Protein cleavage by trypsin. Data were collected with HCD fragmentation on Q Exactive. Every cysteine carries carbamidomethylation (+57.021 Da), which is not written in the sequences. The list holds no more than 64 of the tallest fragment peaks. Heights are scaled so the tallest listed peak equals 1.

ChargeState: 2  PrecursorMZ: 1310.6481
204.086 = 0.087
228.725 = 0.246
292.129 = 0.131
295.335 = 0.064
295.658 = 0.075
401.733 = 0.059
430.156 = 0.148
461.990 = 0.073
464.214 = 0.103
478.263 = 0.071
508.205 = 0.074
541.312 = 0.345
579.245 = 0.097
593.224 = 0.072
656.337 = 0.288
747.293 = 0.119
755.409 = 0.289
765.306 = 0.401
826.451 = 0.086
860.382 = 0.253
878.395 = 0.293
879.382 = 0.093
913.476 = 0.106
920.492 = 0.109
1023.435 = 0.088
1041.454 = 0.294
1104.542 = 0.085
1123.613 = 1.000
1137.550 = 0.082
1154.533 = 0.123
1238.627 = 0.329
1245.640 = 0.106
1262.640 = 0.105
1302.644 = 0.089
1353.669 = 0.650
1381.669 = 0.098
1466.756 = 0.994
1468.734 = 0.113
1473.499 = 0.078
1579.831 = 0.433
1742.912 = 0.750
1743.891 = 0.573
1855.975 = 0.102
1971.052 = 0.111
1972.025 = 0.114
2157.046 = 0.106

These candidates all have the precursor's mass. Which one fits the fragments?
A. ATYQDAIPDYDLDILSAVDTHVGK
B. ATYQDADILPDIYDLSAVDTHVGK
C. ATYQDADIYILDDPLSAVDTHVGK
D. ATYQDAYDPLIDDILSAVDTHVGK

Answer: C

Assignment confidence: 0.99
Identified fragments:
m/z 292.129: int(YQ)
m/z 430.156: int(QDAD)
m/z 464.214: b4
m/z 508.205: int(TYQD)
m/z 541.312: y5
m/z 579.245: b5
m/z 656.337: y6
m/z 747.293: b7-H2O
m/z 755.409: y7
m/z 765.306: b7
m/z 826.451: y8
m/z 860.382: b8-H2O
m/z 878.395: b8
m/z 913.476: y9
m/z 1023.435: b9-H2O
m/z 1041.454: b9
m/z 1123.613: y11
m/z 1154.533: b10
m/z 1238.627: y12
m/z 1353.669: y13
m/z 1466.756: y14
m/z 1579.831: y15
m/z 1742.912: y16
m/z 1855.975: y17
m/z 2157.046: y20